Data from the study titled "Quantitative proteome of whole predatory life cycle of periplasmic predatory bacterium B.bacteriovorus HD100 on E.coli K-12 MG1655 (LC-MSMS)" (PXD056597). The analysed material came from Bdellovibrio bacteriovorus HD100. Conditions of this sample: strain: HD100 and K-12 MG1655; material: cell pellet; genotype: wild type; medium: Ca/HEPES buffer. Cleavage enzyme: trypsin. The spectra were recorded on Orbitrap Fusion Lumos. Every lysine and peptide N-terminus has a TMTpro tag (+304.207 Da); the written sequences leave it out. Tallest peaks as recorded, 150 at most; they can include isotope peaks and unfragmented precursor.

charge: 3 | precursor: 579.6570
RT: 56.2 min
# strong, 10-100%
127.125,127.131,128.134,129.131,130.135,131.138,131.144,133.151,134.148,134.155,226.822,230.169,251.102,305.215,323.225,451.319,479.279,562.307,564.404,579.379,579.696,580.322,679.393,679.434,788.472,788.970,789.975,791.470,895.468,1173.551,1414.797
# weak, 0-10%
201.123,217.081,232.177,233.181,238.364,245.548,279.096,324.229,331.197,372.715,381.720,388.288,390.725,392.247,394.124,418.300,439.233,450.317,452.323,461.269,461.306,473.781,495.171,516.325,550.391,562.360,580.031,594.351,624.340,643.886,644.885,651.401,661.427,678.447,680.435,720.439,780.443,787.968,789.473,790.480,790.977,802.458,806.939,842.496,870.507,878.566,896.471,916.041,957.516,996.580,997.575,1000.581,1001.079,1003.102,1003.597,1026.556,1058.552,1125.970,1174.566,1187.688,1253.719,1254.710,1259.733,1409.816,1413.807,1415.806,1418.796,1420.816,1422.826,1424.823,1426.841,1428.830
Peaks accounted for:
- 451.319: y1 +K
- 564.404: y2 +I
- 679.434: y3 +D
- 842.496: y4 +Y
- 957.516: y5 +D
- 392.247: b1 +S
- 479.279: b2 +S
- 679.393: b4 +TV
- 780.443: b5 +T
- 895.468: b6 +D
- 1173.551: b8 +YD
- 661.427: y3-H2O
- 461.269: b2-H2O
- 651.401: a4
- 201.123: int. TV
- 217.081: int. TD
- 251.102: int. DY-CO
- 279.096: int. DY
- 394.124: int. DYD
- 495.171: int. TDYD
- 305.215: whole tag
- 127.125: reporter
- 127.131: reporter
- 128.134: reporter
- 129.131: reporter
- 130.135: reporter
- 131.138: reporter
- 131.144: reporter
- 133.151: reporter
- 134.148: reporter
- 134.155: reporter
- 452.323: y1 isotope
- 680.435: y3 isotope
- 896.471: b6 isotope
Proposed peptide: SSTVTDYDIK
Confidence: 99%
Also possible: none
Modified residues: only the fixed ones
Formula: C64[13C]14H127N13[15N]4O26
Backbone bonds with an ion: 8 of 9
Organism: Bdellovibrio bacteriovorus
Observed mass: 1735.949 Da
Stretches of unproven order: T3-V4